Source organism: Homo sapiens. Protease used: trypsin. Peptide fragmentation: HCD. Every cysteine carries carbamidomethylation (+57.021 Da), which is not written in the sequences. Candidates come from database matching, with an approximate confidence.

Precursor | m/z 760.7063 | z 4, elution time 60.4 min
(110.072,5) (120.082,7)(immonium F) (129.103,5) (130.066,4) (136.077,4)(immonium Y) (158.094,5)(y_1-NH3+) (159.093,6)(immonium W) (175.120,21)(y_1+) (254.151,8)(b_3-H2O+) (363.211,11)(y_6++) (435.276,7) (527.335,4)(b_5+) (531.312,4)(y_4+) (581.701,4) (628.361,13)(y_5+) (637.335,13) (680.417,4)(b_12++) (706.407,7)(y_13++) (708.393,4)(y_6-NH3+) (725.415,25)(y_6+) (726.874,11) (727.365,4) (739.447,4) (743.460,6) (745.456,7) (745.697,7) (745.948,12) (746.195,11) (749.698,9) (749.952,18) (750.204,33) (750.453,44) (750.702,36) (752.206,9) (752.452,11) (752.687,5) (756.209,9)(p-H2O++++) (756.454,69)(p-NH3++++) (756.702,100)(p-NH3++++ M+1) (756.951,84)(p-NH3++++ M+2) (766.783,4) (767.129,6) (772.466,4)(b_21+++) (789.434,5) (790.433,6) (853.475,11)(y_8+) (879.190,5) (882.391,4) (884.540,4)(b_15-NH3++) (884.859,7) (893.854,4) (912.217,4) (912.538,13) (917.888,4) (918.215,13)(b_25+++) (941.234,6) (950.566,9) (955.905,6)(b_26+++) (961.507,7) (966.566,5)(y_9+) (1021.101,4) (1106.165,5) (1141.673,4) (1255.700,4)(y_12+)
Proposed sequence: ASIVRLSVTYLRLRRFAALGAPPWGLR
Reliability: 90%
Other possibilities: nothing close
Bond coverage: 11 of 26
From protein: Neuronal PAS domain-containing protein 1 (NPAS1, Q99742)
Observed mass: 3038.796 Da